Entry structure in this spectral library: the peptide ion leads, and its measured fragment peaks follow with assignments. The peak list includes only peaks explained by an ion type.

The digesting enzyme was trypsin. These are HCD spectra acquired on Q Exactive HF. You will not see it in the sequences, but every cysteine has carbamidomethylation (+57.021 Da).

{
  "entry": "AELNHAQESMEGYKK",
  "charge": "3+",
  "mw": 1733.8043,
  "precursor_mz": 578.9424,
  "peakList": [[129.102, 887, "y1-H2O"], [136.076, 255, "imm. Y"], [147.112, 246, "y1"], [173.092, 1000, "a2"], [201.087, 729, "b2"], [275.208, 249, "y2"], [495.289, 487, "y4"], [624.333, 424, "y5"], [755.363, 334, "y6"], [759.346, 255, "y13-NH3^2+"], [767.869, 458, "y13^2+"], [842.408, 298, "y7"], [1082.491, 218, "y9-NH3"], [1170.543, 339, "y10"]]
}
Posterior probability: 99%

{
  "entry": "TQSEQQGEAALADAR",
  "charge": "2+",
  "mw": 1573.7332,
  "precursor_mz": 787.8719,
  "peakList": [[230.112, 653, "b2"], [246.156, 621, "y2"], [545.299, 494, "y5"], [556.269, 314, "y11-H2O^2+"], [616.338, 273, "y6"], [687.374, 734, "y7"], [873.430, 1000, "y9"], [1001.495, 647, "y10"], [1129.553, 489, "y11"], [1345.622, 635, "y13"]]
}
Posterior probability: 99%

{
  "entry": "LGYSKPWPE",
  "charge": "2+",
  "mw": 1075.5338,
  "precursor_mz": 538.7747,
  "peakList": [[84.045, 35, "imm. E-H2O"], [84.081, 124, "imm. K-NH3"], [86.097, 1000, "imm. L/I"], [102.055, 42, "imm. E"], [136.075, 361, "imm. Y"], [143.118, 137, "a2"], [159.091, 36, "imm. W"], [171.112, 164, "b2"], [245.112, 600, "y2"], [499.264, 38, "int. SKPW"], [528.242, 149, "y4"], [656.334, 38, "y5"], [743.362, 128, "y6"], [832.430, 130, "b7"], [906.431, 96, "y7"], [963.454, 249, "y8"]]
}
Posterior probability: 99%

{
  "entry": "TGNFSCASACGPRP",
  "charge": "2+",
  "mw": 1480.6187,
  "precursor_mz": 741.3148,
  "peakList": [[273.119, 336, "b3"], [392.190, 169, "a4"], [420.186, 122, "b4"], [426.243, 225, "y4"], [586.271, 216, "y5"], [657.310, 157, "y6"], [732.310, 167, "precursor-H2O^2+"], [732.802, 207, "precursor-NH3^2+"], [744.341, 416, "y7"], [815.383, 622, "y8"], [975.407, 713, "y9"], [1062.444, 1000, "y10"], [1209.509, 283, "y11"]]
}
Posterior probability: 99%

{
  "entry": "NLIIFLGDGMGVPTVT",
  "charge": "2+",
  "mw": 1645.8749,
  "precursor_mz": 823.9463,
  "peakList": [[120.080, 42, "imm. F"], [171.111, 119, "int. LG"], [181.096, 306, "int. PT-H2O"], [199.107, 260, "int. PT"], [200.138, 136, "a2"], [201.123, 83, "y2-H2O"], [219.133, 182, "y2"], [228.133, 280, "b2"], [280.164, 356, "int. VPT-H2O"], [286.138, 52, "int. LGD"], [298.175, 191, "int. VPT"], [313.223, 48, "a3"], [341.216, 535, "b3"], [374.241, 31, "int. IIF"], [399.222, 106, "y4-H2O"], [417.232, 1000, "y4"], [454.302, 166, "b4"], [573.373, 39, "a5"], [584.340, 53, "b5-NH3"], [601.370, 194, "b5"], [697.421, 43, "b6-NH3"], [714.450, 114, "b6"], [754.443, 49, "b7-NH3"], [771.462, 35, "b7"], [943.514, 113, "b9"], [1056.546, 32, "b10-H2O"], [1074.545, 73, "b10"], [1113.561, 56, "b11-H2O"], [1114.565, 64, "b11-NH3"], [1131.584, 161, "b11"], [1212.628, 41, "b12-H2O"], [1213.633, 44, "b12-NH3"], [1230.651, 87, "b12"]]
}
Posterior probability: 98%